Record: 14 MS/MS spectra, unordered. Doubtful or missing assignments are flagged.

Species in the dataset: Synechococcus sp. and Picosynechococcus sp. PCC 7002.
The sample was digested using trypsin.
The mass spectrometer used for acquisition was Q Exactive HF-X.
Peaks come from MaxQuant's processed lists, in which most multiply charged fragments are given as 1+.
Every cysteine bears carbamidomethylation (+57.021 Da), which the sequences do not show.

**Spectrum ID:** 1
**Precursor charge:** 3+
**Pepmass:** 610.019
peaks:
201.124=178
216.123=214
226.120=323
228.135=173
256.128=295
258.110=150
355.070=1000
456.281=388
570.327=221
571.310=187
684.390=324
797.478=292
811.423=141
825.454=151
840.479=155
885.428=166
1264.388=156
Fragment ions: b4+ (456.281); b5+ (571.310); b6+ (684.390); b7+ (797.478); a2+ (201.124)
Rank 1: LDKVDILKQELATATVA
Match confidence: probable, 90%
Matched intensity: 30%
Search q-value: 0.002
Stretches of unproven order: L1-V4, K8-A17

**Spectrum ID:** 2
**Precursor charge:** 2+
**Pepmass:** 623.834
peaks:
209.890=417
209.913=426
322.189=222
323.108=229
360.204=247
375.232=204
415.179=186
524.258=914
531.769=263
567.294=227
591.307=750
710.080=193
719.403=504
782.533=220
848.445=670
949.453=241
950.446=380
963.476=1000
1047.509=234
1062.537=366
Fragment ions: y3+ (375.232); y5+ (591.307); y6+ (719.403); y6++ (360.204); y7+ (848.445); y8+ (963.476); y9+ (1062.537); y9++ (531.769); y10++ (567.294); AVDE internal (415.179)
Rank 1: IAVDEKSELSR
Match confidence: secure, 99%
Matched intensity: 56%
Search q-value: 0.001
Stretches of unproven order: S7-E8, L9-R11

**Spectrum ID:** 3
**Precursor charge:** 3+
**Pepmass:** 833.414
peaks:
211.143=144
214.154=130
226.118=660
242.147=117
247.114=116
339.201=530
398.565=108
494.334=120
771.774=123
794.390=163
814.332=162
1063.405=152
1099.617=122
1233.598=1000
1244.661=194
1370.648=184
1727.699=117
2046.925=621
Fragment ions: y6+ (794.390); y11+ (1233.598); y12+ (1370.648); y18+ (2046.925); b2+ (211.143); b3+ (339.201); QI-CO internal (214.154); PQ internal (226.118); QI internal (242.147)
Rank 1: LPQIPDSFTEHPGDAVAYQAWR
Match confidence: probable, 90%
Matched intensity: 74%
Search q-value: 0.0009
Stretches of unproven order: L1-P2, P5-E10, P12-V16, A17-R22

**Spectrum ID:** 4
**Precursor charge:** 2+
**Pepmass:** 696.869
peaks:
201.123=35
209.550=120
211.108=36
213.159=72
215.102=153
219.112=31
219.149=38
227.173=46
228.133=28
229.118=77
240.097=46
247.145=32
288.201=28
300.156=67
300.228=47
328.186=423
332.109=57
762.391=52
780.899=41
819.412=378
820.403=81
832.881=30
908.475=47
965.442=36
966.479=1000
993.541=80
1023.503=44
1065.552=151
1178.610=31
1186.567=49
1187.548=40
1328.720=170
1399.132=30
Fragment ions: y2+ (288.201); y6+ (762.391); y7+ (819.412); y8+ (966.479); y9+ (1065.552); b2+ (215.102); b3+ (328.186); SI internal (201.123); LV internal (213.159); VF-CO internal (219.149); IL internal (227.173); DL internal (229.118); VF internal (247.145)
Rank 1: VDLVFGCNSILR
Match confidence: secure, 99%
Matched intensity: 69%
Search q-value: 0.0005
Stretches of unproven order: V1-D2, C7-I10, L11-R12

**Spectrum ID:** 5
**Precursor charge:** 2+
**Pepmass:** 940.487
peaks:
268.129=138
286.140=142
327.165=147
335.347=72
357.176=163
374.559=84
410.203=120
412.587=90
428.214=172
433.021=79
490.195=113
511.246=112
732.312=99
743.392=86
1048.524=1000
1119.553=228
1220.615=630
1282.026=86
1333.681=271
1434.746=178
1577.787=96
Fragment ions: y9+ (1048.524); y10+ (1119.553); y11+ (1220.615); y12+ (1333.681); y13+ (1434.746); b3-H2O+ (286.140); b4-H2O+ (357.176); b5-H2O+ (428.214); b8-H2O+ (743.392); PYNDLE internal (732.312)
Rank 1: TTTAATLTAPYNDLEAVK
Match confidence: probable, 90%
Matched intensity: 72%
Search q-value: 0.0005
Stretches of unproven order: T1-A5, P10-K18

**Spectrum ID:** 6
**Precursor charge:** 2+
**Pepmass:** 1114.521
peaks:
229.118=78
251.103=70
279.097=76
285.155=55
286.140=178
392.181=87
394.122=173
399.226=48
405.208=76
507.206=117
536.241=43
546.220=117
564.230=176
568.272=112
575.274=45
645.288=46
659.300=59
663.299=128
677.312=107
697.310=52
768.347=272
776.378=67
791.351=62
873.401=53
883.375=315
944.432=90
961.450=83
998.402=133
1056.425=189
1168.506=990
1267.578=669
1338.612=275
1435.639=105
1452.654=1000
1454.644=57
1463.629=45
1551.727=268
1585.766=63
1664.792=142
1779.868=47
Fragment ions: y3+ (405.208); y4+ (568.272); y5+ (697.310); y6+ (768.347); y7+ (883.375); y8+ (998.402); y10+ (1168.506); y11+ (1267.578); y12+ (1338.612); y13+ (1452.654); y14+ (1551.727); y15+ (1664.792); b3+ (286.140); b5+ (564.230); b6+ (677.312); b7+ (776.378); b9+ (961.450); y13-NH3+ (1435.639); b5-H2O+ (546.220); b6-H2O+ (659.300); b8-NH3+ (873.401); b9-NH3+ (944.432); ID internal (229.118); DY-CO internal (251.103); DY internal (279.097); VNA internal (285.155); IDY internal (392.181); DYD internal (394.122); IDYD internal (507.206)
Rank 1: GIDYDLVNAVLGDDAEYTER
Match confidence: secure, 99%
Matched intensity: 89%
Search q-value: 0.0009
Stretches of unproven order: G1-D3, Y4-D5, L11-G12, T18-R20

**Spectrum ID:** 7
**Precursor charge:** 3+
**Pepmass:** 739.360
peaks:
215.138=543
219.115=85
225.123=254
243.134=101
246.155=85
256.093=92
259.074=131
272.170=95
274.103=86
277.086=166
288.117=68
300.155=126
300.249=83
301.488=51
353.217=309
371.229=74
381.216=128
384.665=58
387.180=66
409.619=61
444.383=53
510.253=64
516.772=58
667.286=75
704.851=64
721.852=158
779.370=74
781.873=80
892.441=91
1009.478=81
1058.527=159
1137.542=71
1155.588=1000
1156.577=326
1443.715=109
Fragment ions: y9+ (1058.527); y10+ (1155.588); y13++ (721.852); b2+ (243.134); b3+ (300.155); y3-H2O+ (371.229); b2-H2O+ (225.123); b4-H2O+ (381.216); b5-H2O+ (510.253); a2+ (215.138); EM[Oxidation]-H2O internal (259.074); EM[Oxidation] internal (277.086); SAE internal (288.117)
Rank 1: ELGVEM[Oxidation]VSAEPPAKDEELEK
Match confidence: probable, 90%
Matched intensity: 58%
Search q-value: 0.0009
Stretches of unproven order: E1-L2, V4-V7, S8-E10, P12-K20

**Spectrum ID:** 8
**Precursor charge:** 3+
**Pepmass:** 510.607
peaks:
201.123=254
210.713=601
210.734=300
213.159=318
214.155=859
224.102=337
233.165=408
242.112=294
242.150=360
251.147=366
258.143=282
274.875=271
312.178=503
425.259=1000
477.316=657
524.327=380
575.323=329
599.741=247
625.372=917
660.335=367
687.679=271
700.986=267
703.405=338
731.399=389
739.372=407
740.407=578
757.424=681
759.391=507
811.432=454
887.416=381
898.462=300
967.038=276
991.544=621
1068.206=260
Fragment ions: y2+ (312.178); y3+ (425.259); y4+ (524.327); y5+ (625.372); y6+ (740.407); y7+ (811.432); y8+ (898.462); b2+ (242.150); b5+ (575.323); b9-H2O+ (887.416); a2+ (214.155); TV internal (201.123); VI internal (213.159); IH internal (251.147)
Rank 1: QILGYGSADTVIHR
Match confidence: secure, 99%
Matched intensity: 47%
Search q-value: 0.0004
Stretches of unproven order: Q1-I2, L3-Y5, H13-R14

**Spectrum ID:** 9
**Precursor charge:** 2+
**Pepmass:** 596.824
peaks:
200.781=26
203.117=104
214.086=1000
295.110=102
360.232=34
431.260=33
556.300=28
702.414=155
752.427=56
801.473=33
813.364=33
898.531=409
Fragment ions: y4+ (431.260); y7+ (702.414); y8+ (801.473); y9+ (898.531); b2+ (295.110)
Rank 1: FM[Oxidation]PVGTLANVK
Match confidence: probable, 90%
Matched intensity: 36%
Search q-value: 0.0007
Stretches of unproven order: F1-M2, G5-L7, A8-K11

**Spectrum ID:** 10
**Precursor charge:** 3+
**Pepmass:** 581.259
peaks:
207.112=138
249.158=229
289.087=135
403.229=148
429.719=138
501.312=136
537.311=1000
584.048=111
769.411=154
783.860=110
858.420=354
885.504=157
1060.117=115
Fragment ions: y3+ (403.229); y7+ (858.420); y7++ (429.719)
Rank 1: NAYSEGFDPDKDLDR
Match confidence: uncertain, 60%

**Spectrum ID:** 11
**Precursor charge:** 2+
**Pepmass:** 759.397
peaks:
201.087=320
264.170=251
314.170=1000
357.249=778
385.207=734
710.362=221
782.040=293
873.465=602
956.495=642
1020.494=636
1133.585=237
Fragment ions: y3+ (357.249); y8+ (873.465); y9+ (1020.494); y10+ (1133.585); b3+ (314.170); b4+ (385.207); EA internal (201.087)
Rank 1: ALEAIM[Oxidation]TEASQPIK
Match confidence: probable, 90%
Matched intensity: 75%
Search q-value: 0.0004
Stretches of unproven order: A1-E3, T7-Q11, P12-K14

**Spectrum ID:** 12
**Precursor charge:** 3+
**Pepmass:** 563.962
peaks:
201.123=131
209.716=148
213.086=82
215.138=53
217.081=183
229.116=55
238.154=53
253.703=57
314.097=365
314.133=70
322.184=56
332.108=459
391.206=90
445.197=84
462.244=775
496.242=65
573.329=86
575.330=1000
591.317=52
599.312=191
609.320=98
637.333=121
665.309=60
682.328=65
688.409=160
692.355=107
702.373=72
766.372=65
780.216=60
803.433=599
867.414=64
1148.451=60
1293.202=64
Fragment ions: y5+ (637.333); y6+ (766.372); y7+ (867.414); b5+ (496.242); b6+ (609.320); y5-CH4SO+ (573.329); y6-CH4SO+ (702.373); b6-H2O+ (591.317); b7-H2O+ (692.355)
Rank 1: TPPAEITLTETM[Oxidation]TLR
Match confidence: probable, 90%
Matched intensity: 13%
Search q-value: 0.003
Stretches of unproven order: T1-E5, T7-L8, T11-R15

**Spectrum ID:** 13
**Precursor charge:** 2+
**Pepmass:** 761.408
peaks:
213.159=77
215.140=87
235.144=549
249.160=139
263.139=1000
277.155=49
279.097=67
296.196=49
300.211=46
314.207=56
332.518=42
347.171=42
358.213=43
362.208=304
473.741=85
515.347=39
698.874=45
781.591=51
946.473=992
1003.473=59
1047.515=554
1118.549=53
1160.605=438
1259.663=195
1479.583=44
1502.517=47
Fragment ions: y8+ (946.473); y8++ (473.741); y9+ (1047.515); y10+ (1160.605); y11+ (1259.663); b2+ (263.139); b3+ (362.208); a2+ (235.144); VI internal (213.159); IT internal (215.140); VIT-H2O internal (296.196); VIT internal (314.207)
Rank 1: VYVITPNNEAFVR
Match confidence: probable, 90%
Matched intensity: 85%
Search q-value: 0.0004
Stretches of unproven order: V1-Y2, P6-R13

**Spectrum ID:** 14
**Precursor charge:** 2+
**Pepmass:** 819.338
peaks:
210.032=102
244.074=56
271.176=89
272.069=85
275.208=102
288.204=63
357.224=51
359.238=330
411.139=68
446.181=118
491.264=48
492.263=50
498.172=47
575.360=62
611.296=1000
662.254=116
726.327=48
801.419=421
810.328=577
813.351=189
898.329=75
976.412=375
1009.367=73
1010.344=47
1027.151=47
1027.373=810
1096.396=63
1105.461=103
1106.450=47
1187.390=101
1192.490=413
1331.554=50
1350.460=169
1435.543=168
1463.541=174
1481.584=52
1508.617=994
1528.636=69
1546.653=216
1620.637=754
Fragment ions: y2+ (288.204); y4+ (611.296); y5+ (726.327); y6+ (813.351); y7+ (976.412); y8+ (1105.461); y9+ (1192.490); y11+ (1508.617); b3+ (446.181); b5+ (662.254); b8+ (1027.373); b9+ (1187.390); b10+ (1350.460); b11+ (1463.541); y2-NH3+ (271.176); y10-NH3+ (1331.554); b2-H2O+ (272.069); b8-H2O+ (1009.367); b8-NH3+ (1010.344); precursor-H2O++ (810.328)
Rank 1: ECRSEYSDCYIR
Match confidence: secure, 99%
Matched intensity: 66%
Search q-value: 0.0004
Stretches of unproven order: C2-R3